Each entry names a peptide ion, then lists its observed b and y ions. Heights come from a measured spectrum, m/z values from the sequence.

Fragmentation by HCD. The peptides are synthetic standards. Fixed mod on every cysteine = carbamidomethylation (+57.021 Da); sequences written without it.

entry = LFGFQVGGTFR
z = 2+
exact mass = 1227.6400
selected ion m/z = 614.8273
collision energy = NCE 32
     mass/charge    intensity [%]       Annotation
--------------------------------------------------
         968.495            100.0               y9
         537.278             71.0               y5
         636.346             53.0               y6
         764.405             47.0               y7
         261.160             28.0               b2
         318.181             26.0               b3
         911.473             14.0               y8
        1115.563             11.0              y10
         480.257              8.0               y4
         175.119              6.0               y1
         558.285              4.0          y10(2+)
         322.187              3.0               y2
         423.235              2.0               y3
         456.240              2.0           y8(2+)
         465.250              2.0               b4
         593.308              2.0               b5
         382.706              1.0           y7(2+)
$$$$

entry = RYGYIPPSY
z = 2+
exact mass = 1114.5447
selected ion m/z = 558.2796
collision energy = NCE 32
     mass/charge    intensity [%]       Annotation
--------------------------------------------------
         653.341            100.0               b5
         463.219             60.0               y4
         182.081             35.0               y1
         540.257             25.0               b4
         366.166             16.0               y3
         934.478             13.0               b8
         269.113              8.0               y2
         750.393              3.0               b6
         327.174              2.0           b5(2+)
         375.700              1.0           b6(2+)
$$$$

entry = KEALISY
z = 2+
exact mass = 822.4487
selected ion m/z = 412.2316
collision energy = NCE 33
     mass/charge    intensity [%]       Annotation
--------------------------------------------------
         182.081            100.0               y1
         269.113             52.0               y2
         442.266             33.0               b4
         555.350             20.0               b5
         258.145             13.0               b2
         329.182              9.0               b3
         642.382              6.0               b6
$$$$

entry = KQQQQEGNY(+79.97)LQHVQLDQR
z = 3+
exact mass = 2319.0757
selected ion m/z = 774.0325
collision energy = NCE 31
     mass/charge    intensity [%]       Annotation
--------------------------------------------------
         303.178            100.0               y2
        1009.460             36.0          b16(2+)
         659.347             32.0               y5
         758.416             28.0               y6
         895.474             24.0               y7
         775.859             18.0          y12(2+)
         448.241             17.0           y7(2+)
         781.841             14.0          b12(2+)
         592.740             13.0           b9(2+)
         831.375             13.0          b13(2+)
        1023.533             12.0               y8
         531.289             10.0               y4
         175.119              8.0               y1
         951.947              8.0          b15(2+)
        1425.616              8.0              b11
         257.161              7.0               b2
         418.204              7.0               y3
         641.337              7.0               b5
         770.379              7.0               b6
         840.380              6.0          y13(2+)
         941.444              6.0               b8
         513.278              5.0               b4
         385.219              2.0               b3
         512.270              2.0           y8(2+)
         690.327              2.0          y10(2+)
        1184.473              2.0               b9
        1297.557              2.0              b10
$$$$

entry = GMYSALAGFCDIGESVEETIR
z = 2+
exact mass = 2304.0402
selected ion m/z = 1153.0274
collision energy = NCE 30
     mass/charge    intensity [%]       Annotation
--------------------------------------------------
        1611.732            100.0              y14
        1019.500             92.0               y9
        1407.642             59.0              y12
        1132.584             53.0              y10
        1682.769             41.0              y15
         833.436             38.0               y7
        1554.710             32.0              y13
        1247.611             29.0              y11
         647.336             24.0               y5
         175.119             22.0               y1
         389.251             17.0               y3
         510.202             17.0               b5
         518.293             15.0               y4
         962.479             14.0               y8
         623.286             13.0               b6
         352.133              6.0               b3
         746.404              5.0               y6
        1795.853              5.0              y16
         694.323              4.0               b7
         189.069              3.0               b2
$$$$

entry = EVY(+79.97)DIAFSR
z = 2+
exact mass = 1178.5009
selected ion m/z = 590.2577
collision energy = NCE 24
     mass/charge    intensity [%]       Annotation
--------------------------------------------------
         480.257            100.0               y4
         409.219             61.0               y3
         262.151             41.0               y2
         951.397             34.0               y7
         593.341             15.0               y5
         708.367             15.0               y6
         525.736              7.0           y8(2+)
         229.118              6.0               b2
         175.119              5.0               y1
         587.175              4.0               b4
         472.148              3.0               b3
         476.202              3.0           y7(2+)
         700.259              2.0               b5
         771.296              1.0               b6
$$$$

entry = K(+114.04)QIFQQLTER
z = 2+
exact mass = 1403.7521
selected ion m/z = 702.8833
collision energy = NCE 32
     mass/charge    intensity [%]       Annotation
--------------------------------------------------
        1034.563            100.0               y8
         921.479             89.0               y7
         774.410             30.0               y6
        1162.621             28.0               y9
         646.352             27.0               y5
         484.288             22.0               b3
         371.204             18.0               b2
         405.209             14.0               y3
         518.293             13.0               y4
         175.119             12.0               y1
         631.356              5.0               b4
         304.162              4.0               y2
         759.415              3.0               b5
         887.473              3.0               b6
$$$$

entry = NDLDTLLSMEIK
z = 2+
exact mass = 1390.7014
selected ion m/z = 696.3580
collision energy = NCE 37
     mass/charge    intensity [%]       Annotation
--------------------------------------------------
         230.077            100.0               b2
         607.312             47.0               y5
         720.396             39.0               y6
         343.161             35.0               b3
         260.197             32.0               y2
        1049.555             24.0               y9
         147.113             22.0               y1
         934.528             20.0               y8
         833.480             18.0               y7
         520.280             17.0               y4
         389.239             12.0               y3
        1162.639              8.0              y10
         458.188              5.0               b4
         559.236              3.0               b5
$$$$

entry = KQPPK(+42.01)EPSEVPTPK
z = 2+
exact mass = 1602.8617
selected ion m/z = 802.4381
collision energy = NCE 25
     mass/charge    intensity [%]       Annotation
--------------------------------------------------
         674.361            100.0          y12(2+)
        1347.715             17.0              y12
         729.385              6.0          b13(2+)
         738.391              6.0          y13(2+)
         244.166              5.0               y2
         854.462              5.0               y8
        1162.610              4.0              b10
         442.266              3.0               y4
         257.161              2.0               b2
         541.334              2.0               y5
         625.835              2.0          y11(2+)
        1063.542              2.0               b9
        1250.663              2.0              y11
        1360.711              2.0              b12
$$$$

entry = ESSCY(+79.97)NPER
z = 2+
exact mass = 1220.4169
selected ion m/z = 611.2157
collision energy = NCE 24
     mass/charge    intensity [%]       Annotation
--------------------------------------------------
         503.178            100.0           y7(2+)
         401.214             92.0               y3
         758.287             55.0               y5
         515.257             52.0               y4
         459.662             45.0           y6(2+)
        1005.350             20.0               y7
         918.318             19.0               y6
         175.119             16.0               y1
         546.694             13.0           y8(2+)
         217.082              8.0               b2
         304.162              5.0               y2
         821.217              3.0               b6
         304.114              2.0               b3
         464.145              2.0               b4
         707.174              2.0               b5
        1092.382              1.0               y8
$$$$

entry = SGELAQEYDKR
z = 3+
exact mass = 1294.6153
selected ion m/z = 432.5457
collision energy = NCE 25
     mass/charge    intensity [%]       Annotation
--------------------------------------------------
         511.767            100.0           y8(2+)
         455.225             94.0           y7(2+)
         604.799             80.0          y10(2+)
         576.288             67.0           y9(2+)
         145.061             41.0               b2
         274.103             34.0               b3
         303.214             31.0               y2
         710.347             23.0               y5
         419.706             21.0           y6(2+)
         581.304             13.0               y4
         838.405             13.0               y6
         909.442             11.0               y7
         175.119              5.0               y1
         355.677              4.0           y5(2+)
         387.187              4.0               b4
         418.241              4.0               y3
         291.156              3.0           y4(2+)
         458.225              1.0               b5
$$$$

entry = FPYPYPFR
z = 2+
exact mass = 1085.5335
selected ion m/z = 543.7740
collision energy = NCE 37
     mass/charge    intensity [%]       Annotation
--------------------------------------------------
         679.356            100.0               y5
         419.240             25.0               y3
         842.420             25.0               y6
         245.128             21.0               b2
         582.303             11.0               y4
         175.119             10.0               y1
         939.472              8.0               y7
         340.182              7.0           y5(2+)
         408.192              2.0               b3
         421.713              1.0           y6(2+)
$$$$